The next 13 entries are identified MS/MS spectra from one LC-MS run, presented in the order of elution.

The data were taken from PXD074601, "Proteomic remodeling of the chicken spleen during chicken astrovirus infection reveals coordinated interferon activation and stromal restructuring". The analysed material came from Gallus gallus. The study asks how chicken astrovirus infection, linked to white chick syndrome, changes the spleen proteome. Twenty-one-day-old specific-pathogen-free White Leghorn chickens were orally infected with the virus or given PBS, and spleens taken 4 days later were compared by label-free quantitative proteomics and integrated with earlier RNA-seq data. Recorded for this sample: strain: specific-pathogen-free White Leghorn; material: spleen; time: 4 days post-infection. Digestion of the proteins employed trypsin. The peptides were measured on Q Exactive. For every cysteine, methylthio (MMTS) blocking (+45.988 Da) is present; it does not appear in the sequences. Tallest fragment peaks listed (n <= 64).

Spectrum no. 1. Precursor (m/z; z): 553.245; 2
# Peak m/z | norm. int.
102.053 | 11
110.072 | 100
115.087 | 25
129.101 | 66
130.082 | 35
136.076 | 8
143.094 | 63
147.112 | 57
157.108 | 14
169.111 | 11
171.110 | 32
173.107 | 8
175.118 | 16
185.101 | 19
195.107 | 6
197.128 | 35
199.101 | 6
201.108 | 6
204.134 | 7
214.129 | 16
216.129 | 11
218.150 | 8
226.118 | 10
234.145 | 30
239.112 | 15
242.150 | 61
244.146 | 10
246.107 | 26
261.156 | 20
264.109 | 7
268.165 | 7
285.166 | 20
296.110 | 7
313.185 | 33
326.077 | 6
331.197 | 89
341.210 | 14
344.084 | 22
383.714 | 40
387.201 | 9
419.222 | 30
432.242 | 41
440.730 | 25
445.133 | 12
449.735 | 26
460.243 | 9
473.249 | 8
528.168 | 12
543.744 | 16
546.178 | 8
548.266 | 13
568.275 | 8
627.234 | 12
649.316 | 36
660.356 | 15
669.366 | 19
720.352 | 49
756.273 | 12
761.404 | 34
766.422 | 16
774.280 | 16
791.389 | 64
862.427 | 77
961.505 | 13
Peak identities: 110.07 [H immonium], 129.10 [y1-H2O], 147.11 [y1], 234.15 [y2], 313.19 [y3-H2O], 326.08 [b3-H2O], 331.20 [y3], 344.08 [b3], 440.73 [y8-H2O^2], 445.13 [b4], 449.74 [y8^2], 460.24 [y4], 528.17 [b5-H2O], 543.74 [precursor-H2O^2], 546.18 [b5], 627.23 [b6-H2O], 660.36 [y6], 756.27 [b7-H2O], 761.40 [y7]
Interpretation: GCHTTVEPSK via the M+1 peak
Assignment confidence: near certain, 99%
Modifications: only the fixed ones
Elemental formula: C44H73N13O16S2
Calculated mass: 1103.4740 Da
Cleavages seen: 8 of 9
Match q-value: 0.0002
Protein: VWFD domain-containing protein (LOC429249, A0A8V0X6K1)

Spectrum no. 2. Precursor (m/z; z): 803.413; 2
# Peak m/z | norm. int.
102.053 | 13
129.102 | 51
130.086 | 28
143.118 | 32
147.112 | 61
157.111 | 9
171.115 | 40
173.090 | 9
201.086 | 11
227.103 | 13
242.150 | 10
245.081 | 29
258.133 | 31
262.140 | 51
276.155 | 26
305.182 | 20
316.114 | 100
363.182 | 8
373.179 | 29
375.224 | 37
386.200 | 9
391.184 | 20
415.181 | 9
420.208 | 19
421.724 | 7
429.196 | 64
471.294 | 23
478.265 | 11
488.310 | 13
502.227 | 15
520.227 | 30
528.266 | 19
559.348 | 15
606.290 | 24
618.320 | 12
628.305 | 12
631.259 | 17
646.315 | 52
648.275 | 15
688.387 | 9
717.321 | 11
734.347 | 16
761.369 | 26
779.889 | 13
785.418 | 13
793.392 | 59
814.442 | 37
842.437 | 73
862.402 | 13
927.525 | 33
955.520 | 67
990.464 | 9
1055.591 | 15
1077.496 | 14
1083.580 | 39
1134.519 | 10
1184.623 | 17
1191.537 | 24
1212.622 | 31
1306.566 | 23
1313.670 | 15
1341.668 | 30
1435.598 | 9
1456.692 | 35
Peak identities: 102.05 [E immonium], 129.10 [y1-H2O], 130.09 [y1-NH3], 147.11 [y1], 201.09 [int. EA], 242.15 [int. LQ], 262.14 [y2], 363.18 [b7-H2O^2], 391.18 [y3], 421.72 [b8^2], 478.27 [b9^2], 520.23 [y4], 618.32 [a6], 628.31 [b6-H2O], 631.26 [y5-NH3], 646.32 [b6], 761.37 [y6], 793.39 [precursor-NH3^2], 814.44 [a8], 842.44 [b8], 927.53 [a9], 955.52 [b9], 1055.59 [a10], 1083.58 [b10], 1184.62 [a11], 1212.62 [b11], 1313.67 [a12], 1341.67 [b12], 1456.69 [b13]
Interpretation: REATSTPVLQEEDK via the M+3 peak
Assignment confidence: very likely, 90%
Modifications: none
Elemental formula: C66H111N19O27
Calculated mass: 1601.7897 Da
Cleavages seen: 7 of 13
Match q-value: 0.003
Protein: Protein disulfide-isomerase A3 (PDIA3, Q8JG64)

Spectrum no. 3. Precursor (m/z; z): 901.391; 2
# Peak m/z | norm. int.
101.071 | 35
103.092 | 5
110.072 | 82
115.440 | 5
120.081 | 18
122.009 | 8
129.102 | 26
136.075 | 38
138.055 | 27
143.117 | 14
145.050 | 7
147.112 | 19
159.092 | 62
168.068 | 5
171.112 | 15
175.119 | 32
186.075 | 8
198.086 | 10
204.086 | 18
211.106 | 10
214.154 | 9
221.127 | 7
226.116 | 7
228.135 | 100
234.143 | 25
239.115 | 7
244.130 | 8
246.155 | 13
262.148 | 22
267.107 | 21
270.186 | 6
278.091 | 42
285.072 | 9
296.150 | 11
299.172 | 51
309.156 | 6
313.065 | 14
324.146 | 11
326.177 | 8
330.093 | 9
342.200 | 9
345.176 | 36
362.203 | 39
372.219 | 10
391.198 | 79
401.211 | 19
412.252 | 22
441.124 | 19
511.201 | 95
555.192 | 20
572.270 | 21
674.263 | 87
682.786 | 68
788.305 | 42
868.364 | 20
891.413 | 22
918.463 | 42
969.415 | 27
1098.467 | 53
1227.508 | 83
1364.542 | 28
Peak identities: 110.07 [H immonium], 120.08 [F immonium], 136.08 [Y immonium], 159.09 [W immonium], 175.12 [y1], 221.13 [a2], 239.12 [int. HE-CO], 262.15 [y2], 267.11 [int. HE], 296.15 [int. WH-CO], 324.15 [int. WH], 391.20 [y3], 572.27 [b4], 674.26 [y11-NH3^2], 682.79 [y11^2], 868.36 [y7], 969.42 [y8], 1098.47 [y9], 1227.51 [y10]
Interpretation: FTWHEETANEYESR via the M+3 peak
Assignment confidence: near certain, 99%
Modifications: none
Elemental formula: C79H107N21O28
Calculated mass: 1797.7594 Da
Cleavages seen: 8 of 13
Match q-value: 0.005
Protein: Histamine N-methyltransferase (HNMT, A0A8V0XW54)

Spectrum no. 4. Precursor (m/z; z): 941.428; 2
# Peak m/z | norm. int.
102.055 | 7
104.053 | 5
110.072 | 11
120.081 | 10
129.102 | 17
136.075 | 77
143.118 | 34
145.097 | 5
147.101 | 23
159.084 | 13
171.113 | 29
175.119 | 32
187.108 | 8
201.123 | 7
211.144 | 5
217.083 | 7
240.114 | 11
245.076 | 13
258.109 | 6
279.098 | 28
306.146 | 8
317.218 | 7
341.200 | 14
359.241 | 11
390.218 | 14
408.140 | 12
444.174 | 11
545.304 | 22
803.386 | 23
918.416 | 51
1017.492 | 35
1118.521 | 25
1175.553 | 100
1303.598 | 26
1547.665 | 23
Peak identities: 102.06 [E immonium], 136.08 [Y immonium], 143.12 [a2], 171.11 [b2], 175.12 [y1], 201.12 [int. TV], 217.08 [int. DE-CO], 245.08 [int. DE], 258.11 [int. EQ], 279.10 [int. YD], 359.24 [y3], 408.14 [int. YDE], 545.30 [y5], 803.39 [y7], 918.42 [y8], 1017.49 [y9], 1118.52 [y10], 1175.55 [y11], 1303.60 [y12], 1547.67 [y14]
Interpretation: AVYDEQGTVDEEGEALR via the M+1 peak
Assignment confidence: near certain, 99%
Modifications: none
Elemental formula: C78H121N21O33
Calculated mass: 1879.8436 Da
Cleavages seen: 11 of 16
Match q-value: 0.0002
Protein: DnaJ homolog subfamily C member 9 (DNAJC9, E1C8S9)

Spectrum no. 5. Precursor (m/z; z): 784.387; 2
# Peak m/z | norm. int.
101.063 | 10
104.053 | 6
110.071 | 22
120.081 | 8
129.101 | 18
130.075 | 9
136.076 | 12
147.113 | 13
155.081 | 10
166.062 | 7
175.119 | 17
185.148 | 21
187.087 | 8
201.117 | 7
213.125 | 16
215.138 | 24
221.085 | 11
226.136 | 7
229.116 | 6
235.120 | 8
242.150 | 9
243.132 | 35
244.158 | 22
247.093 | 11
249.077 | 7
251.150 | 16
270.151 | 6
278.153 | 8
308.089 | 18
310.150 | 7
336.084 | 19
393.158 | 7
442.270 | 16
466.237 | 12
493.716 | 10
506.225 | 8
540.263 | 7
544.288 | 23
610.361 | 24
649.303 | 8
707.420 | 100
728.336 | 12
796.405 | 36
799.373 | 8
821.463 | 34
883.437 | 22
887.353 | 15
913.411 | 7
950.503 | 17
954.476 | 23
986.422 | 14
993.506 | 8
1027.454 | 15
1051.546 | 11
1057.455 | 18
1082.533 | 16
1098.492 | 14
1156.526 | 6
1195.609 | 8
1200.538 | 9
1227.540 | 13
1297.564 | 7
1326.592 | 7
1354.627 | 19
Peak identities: 175.12 [y1], 442.27 [y4], 610.36 [y6], 649.30 [y12^2], 707.42 [y7], 821.46 [y8], 950.50 [y9], 1051.55 [y10], 1200.54 [y11], 1354.63 [y13]
Interpretation: VLGPCTENPPAPVAR via the M+1 peak
Assignment confidence: very likely, 90%
Modifications: only the fixed ones
Elemental formula: C67H111N19O20S2
Calculated mass: 1565.7694 Da
Cleavages seen: 10 of 14
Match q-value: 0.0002

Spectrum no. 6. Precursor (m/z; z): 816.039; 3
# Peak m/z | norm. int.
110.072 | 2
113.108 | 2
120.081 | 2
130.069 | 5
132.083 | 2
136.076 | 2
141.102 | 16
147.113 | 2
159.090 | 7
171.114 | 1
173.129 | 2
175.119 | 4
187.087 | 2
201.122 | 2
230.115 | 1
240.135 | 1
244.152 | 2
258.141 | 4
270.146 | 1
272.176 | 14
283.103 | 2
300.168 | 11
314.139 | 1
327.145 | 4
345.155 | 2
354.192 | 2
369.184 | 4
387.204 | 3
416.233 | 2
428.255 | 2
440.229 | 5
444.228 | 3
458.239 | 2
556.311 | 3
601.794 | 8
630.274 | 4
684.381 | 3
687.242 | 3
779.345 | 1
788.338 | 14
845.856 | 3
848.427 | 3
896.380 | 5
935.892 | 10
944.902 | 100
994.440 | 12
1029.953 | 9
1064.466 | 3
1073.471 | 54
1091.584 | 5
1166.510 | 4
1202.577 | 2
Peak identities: 159.09 [W immonium], 171.11 [int. AV], 175.12 [y1], 272.18 [y2], 300.17 [b2], 327.15 [int. WSA-H2O], 345.16 [int. WSA], 387.20 [b3], 440.23 [b4-H2O], 444.23 [int. WSAV], 458.24 [b4], 601.79 [y10^2], 684.38 [y6], 687.24 [int. PTDEED], 779.35 [y13-H2O^2], 788.34 [y13^2], 845.86 [y14^2], 896.38 [y15^2], 935.89 [y16-H2O^2], 944.90 [y16^2], 994.44 [y17^2], 1029.95 [y18^2], 1064.47 [y19-H2O^2], 1073.47 [y19^2], 1166.51 [y20^2], 1202.58 [y10]
Interpretation: IWSAVPTDEEDEMEEAANRPR via the M+1 peak
Assignment confidence: near certain, 99%
Modifications: none
Elemental formula: C102H157N29O39S
Calculated mass: 2444.0914 Da
Cleavages seen: 12 of 20
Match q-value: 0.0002
Protein: Ribosome biogenesis protein WDR12 (WDR12, A0A8V0ZWS6)

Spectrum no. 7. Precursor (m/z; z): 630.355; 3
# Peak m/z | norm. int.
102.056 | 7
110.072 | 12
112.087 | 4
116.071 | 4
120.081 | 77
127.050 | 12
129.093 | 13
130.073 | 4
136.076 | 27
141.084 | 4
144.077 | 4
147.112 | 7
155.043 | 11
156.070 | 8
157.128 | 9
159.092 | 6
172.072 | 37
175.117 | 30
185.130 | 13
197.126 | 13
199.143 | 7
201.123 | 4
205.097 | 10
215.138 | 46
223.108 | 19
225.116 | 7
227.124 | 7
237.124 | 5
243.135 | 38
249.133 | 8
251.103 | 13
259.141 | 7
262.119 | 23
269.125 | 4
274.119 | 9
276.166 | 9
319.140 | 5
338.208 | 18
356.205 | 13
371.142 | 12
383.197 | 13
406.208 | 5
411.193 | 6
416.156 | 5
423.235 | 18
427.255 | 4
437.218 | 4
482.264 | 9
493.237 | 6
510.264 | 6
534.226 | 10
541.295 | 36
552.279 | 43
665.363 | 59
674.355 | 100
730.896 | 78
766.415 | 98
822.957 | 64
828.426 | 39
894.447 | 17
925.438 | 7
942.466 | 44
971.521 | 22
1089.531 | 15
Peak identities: 102.06 [a1], 112.09 [R-NH3 immonium], 130.07 [y2-NH3^2], 136.08 [Y immonium], 175.12 [y1], 185.13 [int. LA], 215.14 [a2], 243.14 [b2], 259.14 [y2-NH3], 276.17 [y2], 338.21 [b3-H2O], 427.26 [b4], 674.36 [y12^2], 730.90 [y13^2], 766.42 [y14^2], 822.96 [y15^2], 971.52 [y9]
Interpretation: ELLALGYRPGPITETTR via the M+2 peak
Assignment confidence: very likely, 85%
Modifications: none
Elemental formula: C84H139N23O26
Calculated mass: 1886.0262 Da
Cleavages seen: 7 of 16
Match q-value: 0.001
Protein: LEM domain-containing protein 2 (LEMD2, A0A8V1AFN1)

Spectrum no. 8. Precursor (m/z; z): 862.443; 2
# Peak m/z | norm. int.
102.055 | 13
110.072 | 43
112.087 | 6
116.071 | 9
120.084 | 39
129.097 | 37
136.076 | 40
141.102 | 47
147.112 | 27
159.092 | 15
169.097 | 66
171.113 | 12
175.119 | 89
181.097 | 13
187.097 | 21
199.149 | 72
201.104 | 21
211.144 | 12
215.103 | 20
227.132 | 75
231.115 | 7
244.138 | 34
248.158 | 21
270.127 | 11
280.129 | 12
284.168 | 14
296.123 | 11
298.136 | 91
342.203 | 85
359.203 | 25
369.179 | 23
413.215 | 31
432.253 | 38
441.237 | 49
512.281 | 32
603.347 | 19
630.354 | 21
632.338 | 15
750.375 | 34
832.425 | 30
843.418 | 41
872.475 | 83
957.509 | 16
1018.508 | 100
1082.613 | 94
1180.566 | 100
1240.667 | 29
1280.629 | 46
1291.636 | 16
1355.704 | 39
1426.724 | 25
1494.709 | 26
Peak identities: 102.06 [E immonium], 141.10 [a2], 147.11 [y1], 169.10 [b2], 248.16 [y2], 280.13 [b3-H2O], 298.14 [b3], 369.18 [b4], 872.48 [y8], 1082.61 [y10], 1240.67 [y12], 1355.70 [y13], 1426.72 [y14]
Interpretation: APEAN[+0.9840]GTPLPEVDALTK
Assignment confidence: very likely, 90%
Modifications: deamidation on N5
Elemental formula: C75H122N18O28
Calculated mass: 1722.8676 Da
Cleavages seen: 8 of 16

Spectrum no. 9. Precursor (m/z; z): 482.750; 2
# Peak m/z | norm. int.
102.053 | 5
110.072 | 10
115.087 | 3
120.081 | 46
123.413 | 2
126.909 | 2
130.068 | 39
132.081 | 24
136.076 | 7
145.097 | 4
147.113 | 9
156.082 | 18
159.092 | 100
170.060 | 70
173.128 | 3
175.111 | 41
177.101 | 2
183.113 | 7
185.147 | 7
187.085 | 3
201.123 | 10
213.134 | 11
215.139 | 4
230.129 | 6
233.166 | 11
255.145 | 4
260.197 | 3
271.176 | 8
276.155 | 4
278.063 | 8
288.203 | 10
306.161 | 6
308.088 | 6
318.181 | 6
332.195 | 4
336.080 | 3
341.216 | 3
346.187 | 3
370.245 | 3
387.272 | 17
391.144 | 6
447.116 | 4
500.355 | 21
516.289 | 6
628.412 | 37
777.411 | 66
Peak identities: 159.09 [W immonium], 271.18 [y2-NH3], 278.06 [int. CQ], 288.20 [y2], 308.09 [a2], 336.08 [b2], 341.22 [int. QIV], 370.25 [y3-NH3], 387.27 [y3], 391.14 [int. CQI], 447.12 [b3-NH3], 500.36 [y4], 628.41 [y5], 777.41 [y6]
Interpretation: WCQIVLR via the M+1 peak
Assignment confidence: near certain, 99%
Modifications: only the fixed ones
Elemental formula: C43H70N12O9S2
Calculated mass: 962.4830 Da
Cleavages seen: 5 of 6
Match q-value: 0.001
Protein: Aminopeptidase B (RNPEP, A0A8V1A0A4)

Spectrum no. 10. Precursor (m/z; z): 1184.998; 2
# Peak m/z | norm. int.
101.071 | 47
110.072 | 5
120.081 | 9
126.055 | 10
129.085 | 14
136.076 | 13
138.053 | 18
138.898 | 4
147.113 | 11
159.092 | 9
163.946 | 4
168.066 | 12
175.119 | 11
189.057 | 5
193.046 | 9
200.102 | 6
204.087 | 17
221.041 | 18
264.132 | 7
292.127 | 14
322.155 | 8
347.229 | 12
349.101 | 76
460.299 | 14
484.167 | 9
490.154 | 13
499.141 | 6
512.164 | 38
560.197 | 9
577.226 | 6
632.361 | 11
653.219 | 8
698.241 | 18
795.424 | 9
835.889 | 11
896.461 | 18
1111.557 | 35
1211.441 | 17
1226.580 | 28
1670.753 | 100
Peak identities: 101.07 [Q immonium], 136.08 [Y immonium], 147.11 [y1], 159.09 [W immonium], 193.05 [a2], 200.10 [int. AQ], 221.04 [b2], 264.13 [int. QY-CO], 292.13 [int. QY], 347.23 [y3], 349.10 [b3], 484.17 [a4], 512.16 [b4], 560.20 [int. PSMEN[+0.9840]], 632.36 [y6], 698.24 [b5], 795.42 [y7], 835.89 [y16^2], 896.46 [y8], 1111.56 [y11], 1226.58 [y12], 1670.75 [y16]
Interpretation: CAQYWPSMEN[+0.9840]GSATYGDITVK via the M+1 peak
Assignment confidence: very likely, 90%
Modifications: deamidation on N10
Elemental formula: C102H150N24O35S3
Calculated mass: 2366.9858 Da
Cleavages seen: 11 of 20
Protein: Receptor-type tyrosine-protein phosphatase C (PTPRC, A0A8V0YFC8)

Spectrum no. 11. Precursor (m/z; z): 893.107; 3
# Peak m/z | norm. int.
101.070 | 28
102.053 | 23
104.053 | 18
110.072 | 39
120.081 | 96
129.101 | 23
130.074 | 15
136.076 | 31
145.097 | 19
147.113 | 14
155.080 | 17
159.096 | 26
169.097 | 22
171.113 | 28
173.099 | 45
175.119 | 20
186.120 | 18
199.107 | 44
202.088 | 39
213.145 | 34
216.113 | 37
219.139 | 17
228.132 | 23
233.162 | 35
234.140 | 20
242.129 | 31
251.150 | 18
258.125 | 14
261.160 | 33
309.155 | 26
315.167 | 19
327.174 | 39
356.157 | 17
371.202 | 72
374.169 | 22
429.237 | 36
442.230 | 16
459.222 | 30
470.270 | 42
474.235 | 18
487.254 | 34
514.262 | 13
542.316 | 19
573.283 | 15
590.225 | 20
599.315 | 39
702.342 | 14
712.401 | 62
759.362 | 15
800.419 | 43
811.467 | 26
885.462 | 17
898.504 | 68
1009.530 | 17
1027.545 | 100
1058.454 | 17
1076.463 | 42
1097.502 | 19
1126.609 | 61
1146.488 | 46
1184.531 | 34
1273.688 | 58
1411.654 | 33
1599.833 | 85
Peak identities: 101.07 [Q immonium], 104.05 [M immonium], 110.07 [H immonium], 120.08 [F immonium], 129.10 [y1-H2O], 145.10 [a2], 147.11 [y1], 155.08 [b2-H2O], 171.11 [int. PT-CO], 199.11 [int. PT], 228.13 [int. NL], 234.14 [y2], 315.17 [int. SNL], 356.16 [b4-H2O], 371.20 [y3], 374.17 [b4], 429.24 [int. ESVL], 470.27 [y4], 474.24 [int. PTQF], 487.25 [b5], 599.32 [y5], 702.34 [b7], 712.40 [y6], 800.42 [y14^2], 811.47 [y7], 898.50 [y8], 1009.53 [y9-H2O], 1027.55 [y9], 1058.45 [b10-H2O], 1076.46 [b10], 1126.61 [y10], 1273.69 [y11], 1599.83 [y14]
Interpretation: ATSNLSQENMPTQFVESVLEVHSK via the M+2 peak
Assignment confidence: near certain, 99%
Modifications: none
Elemental formula: C114H183N31O41S
Calculated mass: 2674.2908 Da
Cleavages seen: 15 of 23
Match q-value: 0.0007

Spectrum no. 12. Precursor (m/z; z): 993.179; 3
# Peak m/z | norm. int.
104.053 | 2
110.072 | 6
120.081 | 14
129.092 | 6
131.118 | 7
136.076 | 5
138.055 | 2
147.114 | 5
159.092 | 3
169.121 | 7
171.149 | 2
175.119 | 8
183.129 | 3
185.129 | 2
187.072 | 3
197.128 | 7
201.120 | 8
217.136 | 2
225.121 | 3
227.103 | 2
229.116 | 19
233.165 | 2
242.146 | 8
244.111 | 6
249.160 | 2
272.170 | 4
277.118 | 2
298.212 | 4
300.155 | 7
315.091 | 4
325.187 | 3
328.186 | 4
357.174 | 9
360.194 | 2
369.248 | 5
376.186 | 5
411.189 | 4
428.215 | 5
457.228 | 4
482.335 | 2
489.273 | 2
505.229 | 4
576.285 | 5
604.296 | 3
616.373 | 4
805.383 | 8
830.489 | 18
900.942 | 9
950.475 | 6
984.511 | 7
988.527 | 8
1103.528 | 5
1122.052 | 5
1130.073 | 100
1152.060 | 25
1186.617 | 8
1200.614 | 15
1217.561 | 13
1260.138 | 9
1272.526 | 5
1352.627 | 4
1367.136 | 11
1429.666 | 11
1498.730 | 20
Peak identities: 120.08 [F immonium], 136.08 [Y immonium], 175.12 [y1], 197.13 [int. PV], 201.12 [a2], 229.12 [b2], 277.12 [int. EF], 328.19 [b3], 360.19 [y3], 376.19 [int. VEF], 457.23 [b4], 489.27 [int. VEFL], 505.23 [int. EVEF], 604.30 [b5], 830.49 [y7], 900.94 [y15^2], 950.48 [y16^2], 1122.05 [b19^2], 1130.07 [y19^2], 1186.62 [y20^2], 1260.14 [y21^2]
Interpretation: VEVEFLPVYVPTEEERNDPILFANR via the M+2 peak
Assignment confidence: very likely, 90%
Modifications: none
Elemental formula: C136H207N33O42
Calculated mass: 2974.5076 Da
Cleavages seen: 11 of 24
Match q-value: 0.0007

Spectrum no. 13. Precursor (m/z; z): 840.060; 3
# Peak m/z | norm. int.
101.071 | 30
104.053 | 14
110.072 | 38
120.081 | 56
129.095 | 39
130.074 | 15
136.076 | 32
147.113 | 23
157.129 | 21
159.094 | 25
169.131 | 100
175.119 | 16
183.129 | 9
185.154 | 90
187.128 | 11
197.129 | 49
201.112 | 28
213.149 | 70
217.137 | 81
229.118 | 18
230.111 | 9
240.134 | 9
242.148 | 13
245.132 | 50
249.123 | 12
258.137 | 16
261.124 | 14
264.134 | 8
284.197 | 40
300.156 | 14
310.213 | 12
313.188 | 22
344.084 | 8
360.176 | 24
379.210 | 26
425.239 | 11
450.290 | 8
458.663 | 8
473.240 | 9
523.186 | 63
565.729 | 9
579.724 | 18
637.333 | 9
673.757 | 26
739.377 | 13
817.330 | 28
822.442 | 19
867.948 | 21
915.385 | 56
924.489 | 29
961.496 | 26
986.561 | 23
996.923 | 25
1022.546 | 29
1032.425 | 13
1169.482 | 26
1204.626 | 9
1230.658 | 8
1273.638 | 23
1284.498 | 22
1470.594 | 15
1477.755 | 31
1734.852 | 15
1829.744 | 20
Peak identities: 101.07 [Q immonium], 110.07 [H immonium], 120.08 [F immonium], 136.08 [Y immonium], 159.09 [W immonium], 175.12 [y1], 284.20 [b3], 313.19 [int. ALQ], 379.21 [y3], 817.33 [y12^2], 915.39 [y14^2], 996.92 [y15^2], 1032.43 [y8], 1169.48 [y9], 1284.50 [y10], 1470.59 [y11], 1829.74 [y14]
Interpretation: VIALQYPVYWDHLEFCDGFR via the M+1 peak
Assignment confidence: very likely, 90%
Could also be: VIALQ[+0.9840]YPVYWDHLEFCDGFR, long shot, 10%
The 1 Da shift has two readings: isotope or deamidation.
Modifications: only the fixed ones
Elemental formula: C119H165N27O30S2
Calculated mass: 2516.1657 Da
Cleavages seen: 10 of 19
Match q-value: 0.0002
Protein: Maspardin (SPG21, A0A8V0ZGJ1)